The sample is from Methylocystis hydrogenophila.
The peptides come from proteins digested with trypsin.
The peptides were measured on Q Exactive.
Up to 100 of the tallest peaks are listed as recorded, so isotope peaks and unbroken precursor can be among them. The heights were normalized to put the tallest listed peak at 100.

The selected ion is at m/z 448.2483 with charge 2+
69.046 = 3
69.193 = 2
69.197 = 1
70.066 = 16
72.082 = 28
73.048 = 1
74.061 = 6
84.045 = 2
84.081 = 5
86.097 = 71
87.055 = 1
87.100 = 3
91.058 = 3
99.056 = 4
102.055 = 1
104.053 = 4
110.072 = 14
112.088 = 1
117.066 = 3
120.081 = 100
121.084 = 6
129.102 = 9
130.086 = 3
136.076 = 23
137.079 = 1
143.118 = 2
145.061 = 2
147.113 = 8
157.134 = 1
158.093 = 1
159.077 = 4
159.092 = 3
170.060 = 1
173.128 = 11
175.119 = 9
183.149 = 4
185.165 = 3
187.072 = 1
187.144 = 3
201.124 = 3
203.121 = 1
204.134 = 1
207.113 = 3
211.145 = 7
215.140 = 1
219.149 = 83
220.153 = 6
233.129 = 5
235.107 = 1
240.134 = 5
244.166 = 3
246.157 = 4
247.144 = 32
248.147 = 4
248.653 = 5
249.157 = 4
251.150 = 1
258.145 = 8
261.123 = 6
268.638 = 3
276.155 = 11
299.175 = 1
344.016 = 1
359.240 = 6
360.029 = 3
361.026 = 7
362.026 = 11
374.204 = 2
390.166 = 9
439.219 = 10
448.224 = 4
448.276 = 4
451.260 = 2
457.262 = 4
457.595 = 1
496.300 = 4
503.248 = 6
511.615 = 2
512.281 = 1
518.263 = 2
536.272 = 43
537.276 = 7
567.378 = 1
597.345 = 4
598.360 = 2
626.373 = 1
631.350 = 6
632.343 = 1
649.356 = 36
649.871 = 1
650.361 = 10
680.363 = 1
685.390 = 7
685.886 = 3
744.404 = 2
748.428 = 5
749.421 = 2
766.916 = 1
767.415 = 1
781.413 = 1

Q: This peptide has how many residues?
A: Length: 7 residues.

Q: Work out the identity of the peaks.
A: 147.113 y1 +K; 276.155 y2 +E; 439.219 y3 +Y; 536.272 y4 +P; 268.638 y4++; 649.356 y5 +L; 748.428 y6 +V; 247.144 b2 +FV; 129.102 y1-H2O; 130.086 y1-NH3; 258.145 y2-H2O; 518.263 y4-H2O; 631.350 y5-H2O; 219.149 a2; 183.149 int LP-CO; 211.145 int LP; 233.129 int PY-CO; 261.123 int PY; 374.204 int LPY; 390.166 int PYE; 503.248 int LPYE; 70.066 immonium P; 72.082 immonium V; 84.045 immonium E-H2O; 84.081 immonium K-NH3; 86.097 immonium L/I; 102.055 immonium E; 120.081 immonium F; 136.076 immonium Y; 87.100 immonium L/I iso1; 121.084 immonium F iso1; 137.079 immonium Y iso1; 220.153 a2 iso1; 248.147 b2 iso1; 537.276 y4 iso1; 650.361 y5 iso1

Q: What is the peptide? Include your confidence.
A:
1. FVLPYEK | 99%

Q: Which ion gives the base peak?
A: m/z 120.081, ion immonium F, the immonium ion of phenylalanine.

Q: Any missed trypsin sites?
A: The peptide contains none.

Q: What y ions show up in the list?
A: y1, y2, y3, y4, y5 and y6.

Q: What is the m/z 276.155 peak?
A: m/z 276.155 is due to y2, that is, the last 2 residues (EK), charge 1+.